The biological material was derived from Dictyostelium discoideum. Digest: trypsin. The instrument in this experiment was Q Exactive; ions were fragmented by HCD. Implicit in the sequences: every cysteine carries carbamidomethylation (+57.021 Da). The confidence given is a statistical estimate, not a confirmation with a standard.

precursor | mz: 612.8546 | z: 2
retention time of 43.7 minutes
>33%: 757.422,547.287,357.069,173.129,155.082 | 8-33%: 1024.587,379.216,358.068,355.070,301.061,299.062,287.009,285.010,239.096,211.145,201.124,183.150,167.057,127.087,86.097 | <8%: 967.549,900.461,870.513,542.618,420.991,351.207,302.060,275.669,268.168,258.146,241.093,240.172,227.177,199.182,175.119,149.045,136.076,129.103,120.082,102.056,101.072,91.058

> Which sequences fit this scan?
TVGPLPLPSTSR (confidence 99%)

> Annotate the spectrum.
86.097 (Imm-L/I), 127.087 (internal GP-CO), 155.082 (internal GP), 173.129 (a2), 175.119 (y1), 183.150 (internal PL-CO), 201.124 (b2), 211.145 (internal PL), 258.146 (b3), 268.168 (internal GPL), 379.216 (y7++), 547.287 (y5), 757.422 (y7), 870.513 (y8), 967.549 (y9), 1024.587 (y10)